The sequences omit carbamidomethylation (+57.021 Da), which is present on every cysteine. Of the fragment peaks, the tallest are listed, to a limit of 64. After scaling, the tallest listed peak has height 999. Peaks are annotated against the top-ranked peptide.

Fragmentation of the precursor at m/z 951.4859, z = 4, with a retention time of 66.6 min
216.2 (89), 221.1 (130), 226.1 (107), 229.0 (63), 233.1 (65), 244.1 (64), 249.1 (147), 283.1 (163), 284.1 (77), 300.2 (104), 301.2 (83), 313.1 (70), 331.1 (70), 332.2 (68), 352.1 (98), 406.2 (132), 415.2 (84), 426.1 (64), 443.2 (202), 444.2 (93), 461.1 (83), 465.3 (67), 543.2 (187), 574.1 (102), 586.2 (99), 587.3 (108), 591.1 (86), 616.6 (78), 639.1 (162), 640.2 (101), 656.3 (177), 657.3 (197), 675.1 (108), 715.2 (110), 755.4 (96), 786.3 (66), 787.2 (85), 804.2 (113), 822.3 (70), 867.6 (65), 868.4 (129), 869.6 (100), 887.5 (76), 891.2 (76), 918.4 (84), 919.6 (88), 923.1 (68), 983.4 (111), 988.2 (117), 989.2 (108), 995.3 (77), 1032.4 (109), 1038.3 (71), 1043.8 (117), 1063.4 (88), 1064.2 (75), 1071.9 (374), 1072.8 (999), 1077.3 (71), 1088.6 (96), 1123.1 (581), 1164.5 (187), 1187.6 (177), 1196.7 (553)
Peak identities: 244.1: b2, 283.1: b3-H2O, 406.2: y4, 461.1: b4, 543.2: y5, 574.1: b5, 656.3: y6, 675.1: b6, 715.2: y20+++, 755.4: y7, 804.2: b7-H2O, 822.3: b7, 867.6: y16++, 868.4: y8, 918.4: y25+++ or b8-NH3, 983.4: y9, 988.2: y18++, 1032.4: b9-H2O, 1043.8: y28+++, 1071.9: y20++, 1077.3: y29+++, 1164.5: b10
Sequence: ENGCLTFLDNTFM(+15.99)TPALQRPLDLGVDIVLHSATK (99%)
Mods: oxidation on M13; Explained intensity: 32%; Backbone bonds with an ion: 15 of 33; Protein: Cystathionine beta-lyase MetC (metC, O31632); Order not fixed by the main ion series: E1-N2, G3-C4, L8-N10, T11-T14, P15-A16, L17-Q18, R19-V25, S31-K34

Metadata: Sample organism: Bacillus subtilis subsp. subtilis NCIB 3610 = ATCC 6051 = DSM 10. The peptides come from proteins digested with trypsin. The experiment used HCD for fragmentation. Fragment masses are of low resolution, good to about 0.5 m/z.